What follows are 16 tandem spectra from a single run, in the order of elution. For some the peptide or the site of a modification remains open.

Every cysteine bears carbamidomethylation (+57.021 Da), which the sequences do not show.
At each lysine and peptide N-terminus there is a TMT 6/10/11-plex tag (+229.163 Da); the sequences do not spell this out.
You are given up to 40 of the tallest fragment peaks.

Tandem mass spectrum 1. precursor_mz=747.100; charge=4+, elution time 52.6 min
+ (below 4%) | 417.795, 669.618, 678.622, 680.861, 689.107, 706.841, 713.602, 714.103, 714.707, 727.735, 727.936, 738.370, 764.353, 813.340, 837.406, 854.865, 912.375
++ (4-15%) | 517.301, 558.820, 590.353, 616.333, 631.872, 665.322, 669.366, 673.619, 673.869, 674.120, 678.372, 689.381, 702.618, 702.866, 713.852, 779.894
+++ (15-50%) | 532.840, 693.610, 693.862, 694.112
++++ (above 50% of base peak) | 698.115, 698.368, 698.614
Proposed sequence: KTETDT[Phospho]DT[Phospho]DT[Phospho]DTETKK
Certainty: more likely than not
Other possibilities: KTET[Phospho]DTDT[Phospho]DT[Phospho]DTETKK [less likely]; KT[Phospho]ETDTDT[Phospho]DT[Phospho]DTETKK [less likely]
The fragments leave the site open.
Precursor neutral mass: 2984.371 Da
Explained peaks (top candidate):
  417.795 y3 2+
  517.301 b5 2+
  532.840 y5 2+
  558.820 b6-H3PO4 2+
  590.353 y6 2+
  616.333 b7-H3PO4 2+
  631.872 y7-H3PO4 2+
  665.322 b7 2+
  680.861 y7 2+
  689.381 y8-H3PO4 2+
  706.841 b8-H3PO4 2+
  738.370 y8 2+
  764.353 b9-H3PO4 2+
  779.894 y9-H3PO4 2+
  813.340 b9 2+
  837.406 y10-H3PO4 2+
  854.865 b10-H3PO4 2+
  912.375 b11-H3PO4 2+

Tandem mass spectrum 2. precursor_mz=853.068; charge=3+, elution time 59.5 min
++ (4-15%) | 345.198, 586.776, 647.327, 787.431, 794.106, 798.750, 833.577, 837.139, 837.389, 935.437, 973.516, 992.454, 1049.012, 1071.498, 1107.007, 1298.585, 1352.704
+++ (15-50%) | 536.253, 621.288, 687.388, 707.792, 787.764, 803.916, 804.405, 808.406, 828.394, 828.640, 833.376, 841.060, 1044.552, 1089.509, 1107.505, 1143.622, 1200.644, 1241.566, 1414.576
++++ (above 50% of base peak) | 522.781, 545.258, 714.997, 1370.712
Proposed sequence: N[Deamidated]SVGVTANAVGST[Phospho]PGSSNTFSHR
Certainty: more likely than not
Other possibilities: none found
Precursor neutral mass: 2556.182 Da
Explained peaks:
  345.198 b1
  536.253 y10-H2O 2+
  545.258 y10 2+
  586.776 y11-H3PO4 2+
  647.327 y5
  687.388 b5
  707.792 y13 2+
  935.437 y8
  973.516 b8
  992.454 y9
  1044.552 b9
  1071.498 y10-H2O
  1089.509 y10
  1107.007 y22 2+
  1107.505 y22 2+ M+1
  1143.622 b10
  1200.644 b11
  1370.712 b13-H3PO4
  1414.576 y13

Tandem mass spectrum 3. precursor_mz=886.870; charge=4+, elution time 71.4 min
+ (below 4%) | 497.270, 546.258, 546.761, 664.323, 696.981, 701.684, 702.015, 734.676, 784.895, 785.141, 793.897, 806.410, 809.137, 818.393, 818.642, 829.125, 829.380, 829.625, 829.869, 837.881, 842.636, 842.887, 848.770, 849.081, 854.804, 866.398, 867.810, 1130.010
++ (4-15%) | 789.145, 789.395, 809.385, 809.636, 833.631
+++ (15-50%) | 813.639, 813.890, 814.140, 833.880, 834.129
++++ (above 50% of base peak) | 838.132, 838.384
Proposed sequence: unassigned
Precursor neutral mass: 3543.451 Da

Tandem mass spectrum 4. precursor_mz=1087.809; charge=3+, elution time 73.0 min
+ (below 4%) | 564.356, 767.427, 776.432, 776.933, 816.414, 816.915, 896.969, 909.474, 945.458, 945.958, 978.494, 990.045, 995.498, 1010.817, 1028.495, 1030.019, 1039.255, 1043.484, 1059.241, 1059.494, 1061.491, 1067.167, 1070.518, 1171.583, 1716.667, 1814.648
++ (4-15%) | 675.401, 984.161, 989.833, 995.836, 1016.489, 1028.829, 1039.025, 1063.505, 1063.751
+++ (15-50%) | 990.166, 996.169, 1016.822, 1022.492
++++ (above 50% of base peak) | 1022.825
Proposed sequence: KRTNIYDS[Phospho]DEES[Phospho]ES[Phospho]SEETSK
Certainty: more likely than not
Other possibilities: none found
Precursor neutral mass: 3260.405 Da
Explained peaks:
  564.356 y3
  675.401 b7 2+
  767.427 b9-H3PO4 2+
  816.414 b9 2+
  816.915 b9 2+ M+1
  909.474 y6
  945.458 b11 2+
  945.958 b11 2+ M+1
  978.494 y7-H3PO4
  1814.648 y13-H3PO4

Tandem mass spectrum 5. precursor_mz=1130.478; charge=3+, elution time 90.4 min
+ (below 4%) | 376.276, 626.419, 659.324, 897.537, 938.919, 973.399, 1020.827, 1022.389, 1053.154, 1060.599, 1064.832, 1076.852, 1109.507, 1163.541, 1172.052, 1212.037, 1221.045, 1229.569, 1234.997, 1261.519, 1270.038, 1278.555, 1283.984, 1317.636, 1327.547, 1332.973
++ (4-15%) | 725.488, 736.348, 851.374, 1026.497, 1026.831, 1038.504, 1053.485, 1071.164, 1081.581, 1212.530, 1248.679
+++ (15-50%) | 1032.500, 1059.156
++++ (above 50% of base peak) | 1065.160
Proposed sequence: NYNDDQRS[Phospho]LS[Phospho]NYS[Phospho]DTSYGDVHLK
Certainty: about even
Other possibilities: NYNDDQRS[Phospho]LSNY[Phospho]S[Phospho]DTSYGDVHLK [less likely]; NYNDDQRS[Phospho]LS[Phospho]NY[Phospho]SDTSYGDVHLK [less likely]
The fragments leave the site open.
Precursor neutral mass: 3388.412 Da
Explained peaks (top candidate):
  376.276 y1
  626.419 y3
  659.324 b9-H3PO4 2+
  725.488 y4
  736.348 b4
  851.374 b5
  897.537 y6
  938.919 y14-H3PO4 2+
  1022.389 b14-H3PO4 2+
  1060.599 y7
  1221.045 y18-H3PO4 2+
  1248.679 y9
  1261.519 y18-NH3 2+
  1270.038 y18 2+
  1278.555 y19-H3PO4 2+
  1283.984 b19-H3PO4 2+
  1317.636 b9-H3PO4
  1327.547 y19 2+
  1332.973 b19 2+

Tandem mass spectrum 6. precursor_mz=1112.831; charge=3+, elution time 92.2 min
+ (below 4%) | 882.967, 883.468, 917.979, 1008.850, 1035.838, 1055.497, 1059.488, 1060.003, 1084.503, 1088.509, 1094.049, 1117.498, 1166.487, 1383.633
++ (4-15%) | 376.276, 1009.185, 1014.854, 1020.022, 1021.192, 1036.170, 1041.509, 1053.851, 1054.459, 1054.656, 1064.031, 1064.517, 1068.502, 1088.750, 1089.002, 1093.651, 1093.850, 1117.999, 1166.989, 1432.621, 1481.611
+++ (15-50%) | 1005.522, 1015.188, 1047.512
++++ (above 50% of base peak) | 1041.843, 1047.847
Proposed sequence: VANNYVDGYNVGRISS[Phospho]HES[Phospho]S[Phospho]INDK
Certainty: less likely
Other possibilities: VANNYVDGYNVGRIS[Phospho]SHES[Phospho]S[Phospho]INDK [less likely]; VANNYVDGYNVGRIS[Phospho]S[Phospho]HESS[Phospho]INDK [less likely]; VANNYVDGYNVGRIS[Phospho]S[Phospho]HES[Phospho]SINDK [less likely]
The fragments leave the site open.
Precursor neutral mass: 3335.471 Da
Explained peaks (top candidate):
  376.276 y1
  882.967 b14 2+
  883.468 b14 2+ M+1
  917.979 b15-NH3 2+
  1005.522 b7
  1089.002 y16-H3PO4 2+
  1094.049 b18-H3PO4 2+
  1117.498 y17-H3PO4 2+
  1117.999 y17-H3PO4 2+ M+1
  1166.487 y17 2+
  1166.989 y17 2+ M+1

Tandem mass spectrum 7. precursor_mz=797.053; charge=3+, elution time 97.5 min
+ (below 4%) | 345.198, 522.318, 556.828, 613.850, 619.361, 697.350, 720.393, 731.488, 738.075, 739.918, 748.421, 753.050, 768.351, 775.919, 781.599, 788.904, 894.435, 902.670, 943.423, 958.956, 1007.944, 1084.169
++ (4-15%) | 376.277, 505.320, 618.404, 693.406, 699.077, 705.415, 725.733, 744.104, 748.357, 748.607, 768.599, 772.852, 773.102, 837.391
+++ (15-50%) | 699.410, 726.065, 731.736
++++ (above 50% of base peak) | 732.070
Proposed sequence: DLNKNS[Phospho]NS[Phospho]S[Phospho]ILEK
Certainty: highly likely
Other possibilities: none found
Molecular formula: C84[13C]12H167N21[15N]3O39P3; Bonds covered: 6 of 12; Precursor neutral mass: 2388.137 Da; Stretches of unproven order: L2-N5, S6-S9
Explained peaks:
  345.198 b1
  376.277 y1
  505.320 y2
  522.318 b5 2+
  556.828 b6-H3PO4 2+
  613.850 b7-H3PO4 2+
  618.404 y3
  697.350 b8-H3PO4 2+
  731.488 y4
  837.391 b10-H3PO4 2+

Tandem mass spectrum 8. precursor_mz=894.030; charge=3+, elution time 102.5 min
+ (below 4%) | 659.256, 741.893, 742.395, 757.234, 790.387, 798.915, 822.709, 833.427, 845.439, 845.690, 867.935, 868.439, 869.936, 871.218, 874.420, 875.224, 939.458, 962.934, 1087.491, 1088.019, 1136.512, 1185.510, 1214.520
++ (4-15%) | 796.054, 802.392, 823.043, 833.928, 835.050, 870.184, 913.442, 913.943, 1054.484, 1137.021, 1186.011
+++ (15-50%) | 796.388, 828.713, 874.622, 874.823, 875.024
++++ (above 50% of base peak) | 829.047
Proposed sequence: HYFFDDAKNS[Phospho]CPS[Phospho]T[Phospho]VGH
Certainty: highly likely
Other possibilities: none found
Molecular formula: C103[13C]8H163N26[15N]2O41P3S; Bonds covered: 5 of 16; Precursor neutral mass: 2679.068 Da; Stretches of unproven order: H1-D5, A7-K8, S10-C11, P12-H17
Explained peaks:
  659.256 y6-H3PO4
  741.893 b8 2+
  742.395 b8 2+ M+1
  757.234 y6
  798.915 b9 2+
  833.427 b10-H3PO4 2+
  833.928 b10-H3PO4 2+ M+1
  913.442 b11-H3PO4 2+
  913.943 b11-H3PO4 2+ M+1
  939.458 b5
  1054.484 b6
  1185.510 b15-H3PO4 2+
  1186.011 b15-H3PO4 2+ M+1

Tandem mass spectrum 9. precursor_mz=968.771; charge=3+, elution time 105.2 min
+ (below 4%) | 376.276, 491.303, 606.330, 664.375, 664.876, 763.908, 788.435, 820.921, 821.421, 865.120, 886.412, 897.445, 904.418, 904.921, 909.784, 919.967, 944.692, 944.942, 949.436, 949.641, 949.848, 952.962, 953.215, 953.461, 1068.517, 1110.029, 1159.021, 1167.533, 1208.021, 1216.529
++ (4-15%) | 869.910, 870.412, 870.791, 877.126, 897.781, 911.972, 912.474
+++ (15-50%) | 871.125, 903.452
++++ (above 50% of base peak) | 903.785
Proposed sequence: YSNNYVKS[Phospho]EDS[Phospho]IS[Phospho]LDDK
Certainty: more likely than not
Other possibilities: YS[Phospho]NNYVKSEDS[Phospho]IS[Phospho]LDDK [less likely]
The fragments leave the site open.
Precursor neutral mass: 2903.291 Da
Explained peaks (top candidate):
  376.276 y1
  491.303 y2
  606.330 y3
  664.375 b7 2+
  664.876 b7 2+ M+1
  788.435 y5-H3PO4
  820.921 b10-H3PO4 2+
  821.421 b10-H3PO4 2+ M+1
  869.910 b10 2+
  870.412 b10 2+ M+1
  886.412 y5
  904.418 b11-H3PO4 2+
  904.921 b11-H3PO4 2+ M+1
  953.461 b6-NH3
  1068.517 y7-H3PO4

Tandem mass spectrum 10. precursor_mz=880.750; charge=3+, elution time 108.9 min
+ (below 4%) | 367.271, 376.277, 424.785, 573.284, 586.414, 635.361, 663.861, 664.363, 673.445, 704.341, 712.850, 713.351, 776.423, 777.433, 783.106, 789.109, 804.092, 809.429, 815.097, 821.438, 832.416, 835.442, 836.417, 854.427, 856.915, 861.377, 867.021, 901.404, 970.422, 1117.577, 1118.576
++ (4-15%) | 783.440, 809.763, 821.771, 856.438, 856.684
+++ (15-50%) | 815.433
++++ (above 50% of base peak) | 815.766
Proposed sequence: YLEAS[Phospho]INDYMS[Phospho]DDKK via the M+1 peak
Certainty: more likely than not
Other possibilities: none found
Precursor neutral mass: 2639.228 Da (M+1 peak)
Explained peaks:
  367.271 y2 2+
  376.277 y1
  424.785 y3 2+
  635.361 b3
  663.861 y7-H3PO4 2+
  664.363 y7-H3PO4 2+ M+1
  704.341 y7-NH3 2+
  712.850 y7 2+
  713.351 y7 2+ M+1
  1117.577 b8-H3PO4
  1118.576 b8-H3PO4 M+1

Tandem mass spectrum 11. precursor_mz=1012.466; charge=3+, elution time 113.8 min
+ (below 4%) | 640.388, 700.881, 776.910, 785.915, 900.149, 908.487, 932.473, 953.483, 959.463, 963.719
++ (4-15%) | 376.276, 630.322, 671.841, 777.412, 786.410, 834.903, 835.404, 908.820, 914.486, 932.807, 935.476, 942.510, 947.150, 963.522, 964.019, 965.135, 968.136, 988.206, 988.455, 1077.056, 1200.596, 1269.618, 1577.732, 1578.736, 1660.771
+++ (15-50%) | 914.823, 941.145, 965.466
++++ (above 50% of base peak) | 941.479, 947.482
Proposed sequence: NIQEIDEES[Phospho]PLTS[Phospho]NS[Phospho]LRTYK
Certainty: more likely than not
Other possibilities: NIQEIDEES[Phospho]PLT[Phospho]SNS[Phospho]LRTYK [less likely]; NIQEIDEES[Phospho]PLT[Phospho]S[Phospho]NSLRTYK [less likely]
The fragments leave the site open.
Precursor neutral mass: 3034.376 Da
Explained peaks (top candidate):
  376.276 y1
  630.322 y8-H3PO4 2+
  640.388 y3
  785.915 y11-H3PO4 2+
  834.903 y11 2+
  835.404 y11 2+ M+1
  942.510 b6
  1200.596 b8
  1269.618 b9-H3PO4
  1577.732 b11
  1578.736 b11 M+1
  1660.771 b12-H2O

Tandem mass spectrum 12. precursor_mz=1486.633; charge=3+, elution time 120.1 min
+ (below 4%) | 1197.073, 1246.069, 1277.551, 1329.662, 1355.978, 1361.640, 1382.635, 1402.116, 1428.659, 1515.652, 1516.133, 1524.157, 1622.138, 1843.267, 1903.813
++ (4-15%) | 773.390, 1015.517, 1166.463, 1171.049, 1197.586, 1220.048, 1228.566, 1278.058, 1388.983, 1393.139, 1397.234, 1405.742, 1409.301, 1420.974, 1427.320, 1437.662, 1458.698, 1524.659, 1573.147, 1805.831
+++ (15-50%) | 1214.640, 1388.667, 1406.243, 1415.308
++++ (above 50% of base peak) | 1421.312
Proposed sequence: LGEEDLEYNS[Phospho]DNYDKDDYS[Phospho]DEDGNYLYNNK via the M+1 peak
Certainty: highly likely
Other possibilities: none found
Molecular formula: C177[13C]12H275N40[15N]3O77P2; Bonds covered: 8 of 29; Precursor neutral mass: 4456.877 Da (M+1 peak); Stretches of unproven order: L1-D5, L6-E7, Y8-D14, K15-D16, Y18-D20, G23-K30
Explained peaks:
  773.390 b5
  1015.517 b7
  1171.049 b16-H3PO4 2+
  1197.073 y16-H3PO4 2+
  1214.640 y8
  1220.048 b16 2+
  1228.566 b17-H3PO4 2+
  1246.069 y16 2+
  1277.551 b17 2+
  1278.058 b17 2+ M+1
  1329.662 y9
  1361.640 b10-H3PO4
  1393.139 y19-H3PO4 2+
  1458.698 y10
  1515.652 b21-H3PO4 2+
  1573.147 b22-H3PO4 2+
  1622.138 b22 2+
  1805.831 y13-H3PO4
  1903.813 y13

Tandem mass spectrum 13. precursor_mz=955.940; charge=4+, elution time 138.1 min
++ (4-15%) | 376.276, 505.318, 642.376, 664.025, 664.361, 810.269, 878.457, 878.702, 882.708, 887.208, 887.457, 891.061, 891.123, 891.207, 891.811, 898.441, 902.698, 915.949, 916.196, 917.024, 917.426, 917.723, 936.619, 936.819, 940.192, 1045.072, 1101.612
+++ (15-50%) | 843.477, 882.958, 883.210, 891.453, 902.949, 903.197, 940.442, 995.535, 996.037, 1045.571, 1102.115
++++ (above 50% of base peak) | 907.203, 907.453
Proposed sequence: M[Oxidation]NT[Phospho]T[Phospho]S[Phospho]EENNILVGENTKVDDIFHEK
Certainty: more likely than not
Other possibilities: none found
Precursor neutral mass: 3819.731 Da
Explained peaks:
  376.276 y1
  505.318 y2
  642.376 y3
  664.025 y13 3+
  664.361 y13 3+ M+1
  995.535 y13 2+
  996.037 y13 2+ M+1
  1045.072 y14 2+
  1045.571 y14 2+ M+1
  1101.612 y15 2+
  1102.115 y15 2+ M+1

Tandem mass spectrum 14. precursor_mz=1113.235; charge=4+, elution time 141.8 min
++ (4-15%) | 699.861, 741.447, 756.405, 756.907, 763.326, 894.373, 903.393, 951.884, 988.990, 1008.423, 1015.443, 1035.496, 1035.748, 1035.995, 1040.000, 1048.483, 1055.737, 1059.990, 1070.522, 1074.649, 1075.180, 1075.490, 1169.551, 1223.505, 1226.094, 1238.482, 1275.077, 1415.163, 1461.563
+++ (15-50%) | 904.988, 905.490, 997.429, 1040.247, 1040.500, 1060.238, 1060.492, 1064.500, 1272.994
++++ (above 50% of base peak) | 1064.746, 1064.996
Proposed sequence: Y[Phospho]EENSDDHIIFDDLS[Phospho]EYS[Phospho]PSIISNNDNIHVEK
Certainty: about even
Other possibilities: YEENS[Phospho]DDHIIFDDLS[Phospho]EYS[Phospho]PSIISNNDNIHVEK [less likely]
The fragments leave the site open.
Precursor neutral mass: 4448.911 Da
Explained peaks (top candidate):
  699.861 y10 2+
  741.447 y4
  756.405 y11 2+
  756.907 y11 2+ M+1
  763.326 b10 2+
  894.373 b12 2+
  904.988 y14 2+
  905.490 y14 2+ M+1
  951.884 b13 2+
  1008.423 b14 2+
  1461.563 b21-NH3 2+

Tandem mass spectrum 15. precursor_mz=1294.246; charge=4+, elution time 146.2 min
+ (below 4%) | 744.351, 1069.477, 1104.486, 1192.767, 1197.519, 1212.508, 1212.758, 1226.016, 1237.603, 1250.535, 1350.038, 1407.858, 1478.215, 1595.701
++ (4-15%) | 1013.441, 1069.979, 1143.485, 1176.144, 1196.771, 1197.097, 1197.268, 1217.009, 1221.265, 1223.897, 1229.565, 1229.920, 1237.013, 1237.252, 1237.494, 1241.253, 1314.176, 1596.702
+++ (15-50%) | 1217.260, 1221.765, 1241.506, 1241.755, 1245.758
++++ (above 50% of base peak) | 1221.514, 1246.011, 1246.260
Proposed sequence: no confident match
Precursor neutral mass: 5172.955 Da

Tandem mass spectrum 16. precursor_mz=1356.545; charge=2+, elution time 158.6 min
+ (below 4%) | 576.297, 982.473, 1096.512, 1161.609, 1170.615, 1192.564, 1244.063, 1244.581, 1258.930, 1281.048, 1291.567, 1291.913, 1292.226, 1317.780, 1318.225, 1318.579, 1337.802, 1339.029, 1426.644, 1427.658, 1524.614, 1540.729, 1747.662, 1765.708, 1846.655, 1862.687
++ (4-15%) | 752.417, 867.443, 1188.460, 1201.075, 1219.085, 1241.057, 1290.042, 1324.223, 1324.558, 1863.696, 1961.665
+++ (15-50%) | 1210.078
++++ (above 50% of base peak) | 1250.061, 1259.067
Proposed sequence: YNS[Phospho]SS[Phospho]FIS[Phospho]NFNDDGMSTK
Certainty: less likely
Other possibilities: YNS[Phospho]S[Phospho]SFIS[Phospho]NFNDDGMSTK [less likely]; YNSS[Phospho]S[Phospho]FIS[Phospho]NFNDDGMSTK [less likely]
The fragments leave the site open.
Precursor neutral mass: 2711.075 Da
Explained peaks (top candidate):
  576.297 b3-H3PO4
  752.417 y5
  867.443 y6
  982.473 y7
  1096.512 y8
  1188.460 b7
  1426.644 y11-H3PO4
  1427.658 y11-H3PO4 M+1
  1524.614 y11
  1747.662 b12-H3PO4
  1862.687 b13-H3PO4
  1863.696 b13-H3PO4 M+1

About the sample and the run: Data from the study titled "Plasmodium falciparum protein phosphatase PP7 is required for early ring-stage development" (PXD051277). The sample originates from Plasmodium falciparum 3D7. Sample conditions: strain: 3D7 DiCre PP7-HA:loxP; material: schizonts (saponin-lysed parasite pellet); medium: RPMI 1640 with Albumax II in human erythrocytes; extract: SMOAC phosphopeptide enrichment, basic reversed-phase fractionation; tmt channels: vehicle (DMSO) vs rapamycin-induced PP7 disruption, 5 each; fraction: fraction 4. Protein digestion was performed with trypsin. Instrument: Orbitrap Eclipse; fragmentation: CID.